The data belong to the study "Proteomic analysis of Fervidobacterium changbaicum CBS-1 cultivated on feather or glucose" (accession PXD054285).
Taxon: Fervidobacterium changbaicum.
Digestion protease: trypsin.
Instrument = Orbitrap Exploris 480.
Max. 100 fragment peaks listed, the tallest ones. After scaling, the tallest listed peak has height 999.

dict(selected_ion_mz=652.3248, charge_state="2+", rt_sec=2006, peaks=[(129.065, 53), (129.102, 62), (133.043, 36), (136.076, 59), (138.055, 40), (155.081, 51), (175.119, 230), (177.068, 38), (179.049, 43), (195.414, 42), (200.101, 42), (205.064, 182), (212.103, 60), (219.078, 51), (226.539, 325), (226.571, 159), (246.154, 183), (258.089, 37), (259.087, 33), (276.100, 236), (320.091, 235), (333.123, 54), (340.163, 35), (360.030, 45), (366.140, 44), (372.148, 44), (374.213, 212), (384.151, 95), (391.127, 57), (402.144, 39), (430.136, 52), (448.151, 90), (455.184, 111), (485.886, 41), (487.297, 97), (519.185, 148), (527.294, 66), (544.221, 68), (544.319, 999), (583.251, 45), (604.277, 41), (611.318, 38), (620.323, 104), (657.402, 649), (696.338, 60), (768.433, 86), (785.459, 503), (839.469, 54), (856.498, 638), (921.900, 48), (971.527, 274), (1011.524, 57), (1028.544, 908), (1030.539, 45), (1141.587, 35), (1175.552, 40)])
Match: GAM(+15.99)GDAQIGLQAR, probability 0.99
Modified residues: oxidation on M3; Elemental formula: C52H90N18O19S; Theoretical neutral mass: 1302.6350 Da; Precursor error: +0.0 ppm; Cleavages seen: 11 of 12; Protein's organism: Fervidobacterium changbaicum; Observed mass: 1302.635 Da; Stretches of unproven order: G1-A2
What each peak is: 544.319 y5 | 1028.544 y10 | 657.402 y6 | 856.498 y8 | 785.459 y7 | 971.527 y9 | 276.100 b3 | 320.091 M(+15.99)GD internal | 175.119 y1 | 374.213 y3 | 246.154 y2 | 205.064 M(+15.99)G internal | 519.185 b6 | 455.184 b6-64 | 620.323 prec-64^2 | 487.297 y4 | 384.151 b5-64 | 448.151 b5 | 768.433 y7-17 | 527.294 y5-17 | 212.103 b3-64 | 391.127 AM(+15.99)GD internal | 1011.524 y10-17 | 839.469 y8-17 | 333.123 b4 | 129.065 b2 | 430.136 b5-18 | 219.078 AM(+15.99) internal | 372.148 GDAQ internal | 200.101 AQ internal | 177.068 M(+15.99)G-28 internal | 258.089 b3-18